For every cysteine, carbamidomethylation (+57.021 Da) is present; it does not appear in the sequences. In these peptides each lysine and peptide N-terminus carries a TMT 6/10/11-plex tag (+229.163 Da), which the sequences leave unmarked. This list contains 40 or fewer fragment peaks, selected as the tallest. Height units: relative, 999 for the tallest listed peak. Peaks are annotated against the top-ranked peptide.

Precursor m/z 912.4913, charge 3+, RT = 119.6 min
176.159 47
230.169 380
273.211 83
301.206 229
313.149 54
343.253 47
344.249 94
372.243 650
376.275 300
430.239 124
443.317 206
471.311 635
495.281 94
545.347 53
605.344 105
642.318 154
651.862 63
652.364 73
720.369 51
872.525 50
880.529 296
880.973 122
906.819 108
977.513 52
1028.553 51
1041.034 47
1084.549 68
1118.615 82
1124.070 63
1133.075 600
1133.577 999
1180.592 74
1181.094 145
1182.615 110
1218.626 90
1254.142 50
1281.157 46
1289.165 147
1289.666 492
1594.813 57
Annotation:
230.17 → cleaved tag
273.21 → a1
301.21 → b1
313.15 → PSGA internal
344.25 → a2
372.24 → b2
376.28 → y1
443.32 → a3
471.31 → b3
495.28 → y6²⁺
605.34 → y3
651.86 → y9²⁺
652.36 → y9²⁺ iso1
720.37 → y4
906.82 → precursor-NH3³⁺
1028.55 → b10
1041.03 → y17²⁺
1084.55 → y18²⁺
1124.07 → y19-H2O²⁺
1133.08 → y19²⁺
1133.58 → y19²⁺ iso1
1180.59 → b21²⁺
1181.09 → b21²⁺ iso1
1182.62 → y20²⁺
1594.81 → y11
Best candidate: AAVPSGASTGIYEALELRDNDK 99%
Calculated monoisotopic mass: 2734.4543 Da
Share of listed intensity explained: 74%

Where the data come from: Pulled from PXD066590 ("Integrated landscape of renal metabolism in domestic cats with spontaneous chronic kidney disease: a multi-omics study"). Taxon: Felis catus. Experimental condition: material: kidney cortex. Proteins were proteolysed with trypsin. The instrument in this experiment was Orbitrap Fusion Lumos.